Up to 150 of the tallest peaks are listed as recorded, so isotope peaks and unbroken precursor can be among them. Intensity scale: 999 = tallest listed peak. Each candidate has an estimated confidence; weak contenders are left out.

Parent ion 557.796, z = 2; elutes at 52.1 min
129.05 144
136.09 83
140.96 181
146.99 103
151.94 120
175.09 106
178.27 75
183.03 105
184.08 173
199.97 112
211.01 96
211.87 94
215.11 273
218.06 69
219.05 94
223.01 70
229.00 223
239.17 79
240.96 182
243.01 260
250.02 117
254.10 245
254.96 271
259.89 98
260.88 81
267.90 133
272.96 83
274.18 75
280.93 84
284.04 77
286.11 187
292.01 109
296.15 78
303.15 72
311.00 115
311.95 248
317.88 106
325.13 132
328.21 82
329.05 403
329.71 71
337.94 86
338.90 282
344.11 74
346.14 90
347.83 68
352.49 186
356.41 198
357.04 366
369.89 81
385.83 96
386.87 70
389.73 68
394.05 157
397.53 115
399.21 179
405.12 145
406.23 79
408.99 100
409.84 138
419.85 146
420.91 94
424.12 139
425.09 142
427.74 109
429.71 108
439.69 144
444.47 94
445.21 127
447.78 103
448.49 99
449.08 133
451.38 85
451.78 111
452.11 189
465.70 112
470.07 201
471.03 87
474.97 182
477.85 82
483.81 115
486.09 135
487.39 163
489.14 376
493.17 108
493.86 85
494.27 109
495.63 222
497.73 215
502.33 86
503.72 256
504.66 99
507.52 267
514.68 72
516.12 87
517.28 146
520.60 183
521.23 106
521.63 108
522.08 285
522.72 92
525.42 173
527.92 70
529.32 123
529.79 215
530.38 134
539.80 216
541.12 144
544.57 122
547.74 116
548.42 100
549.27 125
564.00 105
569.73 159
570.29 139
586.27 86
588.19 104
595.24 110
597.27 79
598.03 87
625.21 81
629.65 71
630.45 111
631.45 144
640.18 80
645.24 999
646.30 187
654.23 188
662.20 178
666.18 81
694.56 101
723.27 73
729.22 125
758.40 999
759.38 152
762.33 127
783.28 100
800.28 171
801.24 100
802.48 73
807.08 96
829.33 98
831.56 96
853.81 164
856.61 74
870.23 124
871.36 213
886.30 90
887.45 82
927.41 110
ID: GGGGGAIGADALAK (prob. 0.99)
Modified residues: none; Molecular formula: C46H79N15O17; Theoretical neutral mass: 1113.5778 Da; Explained intensity: 22%; Bond coverage: 8 of 13; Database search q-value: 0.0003; Residues whose order the peaks leave open: D10-L12
Matched peaks: 129.05 (y1-H2O); 146.99 (y1); 211.01 (b4-H2O); 218.06 (y2); 229.00 (b4); 286.11 (b5); 329.05 (a6); 357.04 (b6); 452.11 (b7-H2O); 470.07 (b7); 471.03 (b7 M+1); 517.28 (y5); 588.19 (y6); 645.24 (y7); 646.30 (y7 M+1); 758.40 (y8); 759.38 (y8 M+1); 829.33 (y9)

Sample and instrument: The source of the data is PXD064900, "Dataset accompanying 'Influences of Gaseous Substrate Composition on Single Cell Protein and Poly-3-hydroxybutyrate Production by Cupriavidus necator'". Source species: Cupriavidus necator H16. Sample conditions: strain: H16 (ATCC 17699); material: cell pellet; medium: defined minimal medium DSM 55 modified. Proteolytic enzyme: trypsin. Acquisition instrument: Orbitrap Fusion Lumos. Fragment tolerance: 0.5 m/z.